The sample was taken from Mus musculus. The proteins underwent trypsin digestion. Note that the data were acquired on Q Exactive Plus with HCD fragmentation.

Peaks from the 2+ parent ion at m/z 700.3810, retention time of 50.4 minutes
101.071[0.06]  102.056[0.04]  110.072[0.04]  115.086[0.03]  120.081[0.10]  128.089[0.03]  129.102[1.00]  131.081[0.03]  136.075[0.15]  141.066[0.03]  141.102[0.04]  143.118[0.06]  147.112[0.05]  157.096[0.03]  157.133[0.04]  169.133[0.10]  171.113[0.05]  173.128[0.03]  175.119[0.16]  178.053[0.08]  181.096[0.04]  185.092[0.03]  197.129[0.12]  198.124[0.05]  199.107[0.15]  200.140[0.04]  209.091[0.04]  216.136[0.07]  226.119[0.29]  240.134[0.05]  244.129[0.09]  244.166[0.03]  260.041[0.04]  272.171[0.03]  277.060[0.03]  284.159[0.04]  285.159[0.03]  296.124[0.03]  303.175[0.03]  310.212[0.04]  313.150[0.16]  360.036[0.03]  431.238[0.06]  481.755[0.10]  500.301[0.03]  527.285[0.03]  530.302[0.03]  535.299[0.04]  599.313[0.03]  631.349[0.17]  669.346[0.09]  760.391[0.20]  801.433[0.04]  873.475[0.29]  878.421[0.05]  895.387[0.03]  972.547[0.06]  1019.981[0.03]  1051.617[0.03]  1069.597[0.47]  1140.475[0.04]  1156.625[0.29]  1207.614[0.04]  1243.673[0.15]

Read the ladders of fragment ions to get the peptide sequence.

The precursor sits at m/z 700.3810 with charge 2+, so the neutral mass is 1398.747 Da.

Reading from the C-terminal end, the y series starts at water plus a proton (19.018):
y1 175.119: +156.101 = R
y2 303.175: +128.056 = Q
y3 431.238: +128.063 = Q
y4 530.302: +99.064 = V
y5 631.349: +101.047 = T
y6 760.391: +129.042 = E
y7 873.475: +113.084 = L/I
y8 972.547: +99.072 = V
y9 1069.597: +97.050 = P
y10 1156.625: +87.028 = S
y11 1243.673: +87.048 = S
MH+ exceeds the last y ion by 156.08, corresponding to V with the terminal +57.02

b series, N-terminal end first, starting from the mass of a proton (1.007):
b1 157.096: +156.089 = V with the terminal +57.02
b2 244.129: +87.033 = S
b ion 527.285: +283.156 = a gap, left open

(cam)-VSSPVLETVQQR, calculated mass 1398.747 Da, is the peptide that was matched. The steps do not tell L from I, so the letters chosen there are not shown by the ladders.

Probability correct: 0.85
Peak labels: imm. Q 101.071, imm. E 102.056, a1 129.102, b1 157.096, internal PV-CO 169.133, y1 175.119, internal SP 185.092, internal PV 197.129, a2 216.136, b2-H2O 226.119, b2 244.129, internal SPV 284.159, y2 303.175, internal PVL 310.212, b3-H2O 313.150, y3 431.238, b5 527.285, y4 530.302, y9++ 535.299, y5 631.349, y6 760.391, y7 873.475, y8 972.547, y9 1069.597, y10 1156.625, b11-H2O 1207.614, y11 1243.673